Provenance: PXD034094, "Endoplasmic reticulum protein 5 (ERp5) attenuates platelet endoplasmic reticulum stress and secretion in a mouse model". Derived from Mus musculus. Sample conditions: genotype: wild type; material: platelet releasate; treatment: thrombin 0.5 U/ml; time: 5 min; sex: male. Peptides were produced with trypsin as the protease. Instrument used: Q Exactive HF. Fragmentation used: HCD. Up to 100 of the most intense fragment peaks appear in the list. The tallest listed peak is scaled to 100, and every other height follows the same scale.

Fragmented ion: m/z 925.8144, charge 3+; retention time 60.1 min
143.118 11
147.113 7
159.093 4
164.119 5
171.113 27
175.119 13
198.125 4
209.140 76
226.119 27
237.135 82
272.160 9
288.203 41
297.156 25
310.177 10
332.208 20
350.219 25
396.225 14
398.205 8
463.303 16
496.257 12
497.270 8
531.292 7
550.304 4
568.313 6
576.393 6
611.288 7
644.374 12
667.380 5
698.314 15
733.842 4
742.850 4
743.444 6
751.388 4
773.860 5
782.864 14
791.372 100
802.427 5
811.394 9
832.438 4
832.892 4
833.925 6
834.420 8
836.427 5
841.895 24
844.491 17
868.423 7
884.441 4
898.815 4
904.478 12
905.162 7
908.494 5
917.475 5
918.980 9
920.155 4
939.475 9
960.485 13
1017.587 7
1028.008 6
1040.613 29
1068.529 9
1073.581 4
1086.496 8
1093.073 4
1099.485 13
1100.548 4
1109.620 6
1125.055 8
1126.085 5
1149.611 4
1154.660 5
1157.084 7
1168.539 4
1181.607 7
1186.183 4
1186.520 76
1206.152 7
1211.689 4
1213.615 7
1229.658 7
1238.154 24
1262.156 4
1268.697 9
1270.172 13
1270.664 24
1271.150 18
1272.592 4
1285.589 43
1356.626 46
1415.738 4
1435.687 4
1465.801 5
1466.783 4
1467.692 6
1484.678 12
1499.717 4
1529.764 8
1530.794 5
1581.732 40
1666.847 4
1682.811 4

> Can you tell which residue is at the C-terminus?
R, arginine.

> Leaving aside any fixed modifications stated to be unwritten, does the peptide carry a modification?
Yes. To report: oxidation on M6 and oxidation on M13.

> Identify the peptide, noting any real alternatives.
HVIIIM[Oxidation]TDGLHNM[Oxidation]GGNPVTVIQDIR (prob. 0.99)

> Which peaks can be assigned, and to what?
[(175.119, "y1"), (209.140, "a2"), (237.135, "b2"), (288.203, "y2"), (332.208, "b3-H2O"), (350.219, "b3"), (463.303, "b4"), (531.292, "y4"), (576.393, "b5"), (644.374, "y5"), (743.444, "y6"), (811.394, "b15++"), (833.925, "y15++"), (834.420, "y15++ M+1"), (844.491, "y7"), (868.423, "b16++"), (918.980, "y17++"), (920.155, "parent-NH3+++"), (1040.613, "y9"), (1068.529, "y20-CH4SO++"), (1100.548, "y20++"), (1109.620, "b10"), (1154.660, "y10"), (1157.084, "y21++"), (1211.689, "y11"), (1213.615, "y22++"), (1238.154, "y23-CH4SO++"), (1268.697, "y12"), (1270.172, "y23++"), (1270.664, "y23++ M+1"), (1415.738, "y13"), (1529.764, "y14"), (1666.847, "y15")]

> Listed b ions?
b2, b3, b4, b5, b10, b15 and b16.

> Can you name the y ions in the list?
y1, y2, y4, y5, y6, y7, y9, y10, y11, y12, y13, y14, y15, y17, y20, y21, y22 and y23.